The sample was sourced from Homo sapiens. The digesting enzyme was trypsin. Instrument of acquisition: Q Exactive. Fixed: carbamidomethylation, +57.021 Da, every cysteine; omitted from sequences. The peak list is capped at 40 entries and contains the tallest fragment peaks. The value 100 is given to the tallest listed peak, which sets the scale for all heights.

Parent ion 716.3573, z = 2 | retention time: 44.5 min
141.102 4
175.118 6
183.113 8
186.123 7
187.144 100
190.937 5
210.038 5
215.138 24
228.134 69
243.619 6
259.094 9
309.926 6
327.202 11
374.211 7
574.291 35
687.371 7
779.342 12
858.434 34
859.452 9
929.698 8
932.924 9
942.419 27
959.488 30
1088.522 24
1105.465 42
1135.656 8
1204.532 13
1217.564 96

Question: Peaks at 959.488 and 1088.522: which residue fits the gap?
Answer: The gap is 129.034, which matches glutamate (E), residue mass 129.043.

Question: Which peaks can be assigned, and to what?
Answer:
* 175.12 = y1 +R
* 374.21 = y3 +QA
* 574.29 = y5 +AE
* 687.37 = y6 +L
* 858.43 = y8 +GN
* 959.49 = y9 +T
* 1088.52 = y10 +E
* 1217.56 = y11 +E
* 215.14 = b2 +TI
* 187.14 = a2
* 228.13 = internal NL

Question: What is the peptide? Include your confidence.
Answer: TIEETGNLAEQAR (99%)

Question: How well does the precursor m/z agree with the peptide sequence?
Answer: Using the theoretical m/z of 716.3573, one obtains an error of -0.1 ppm.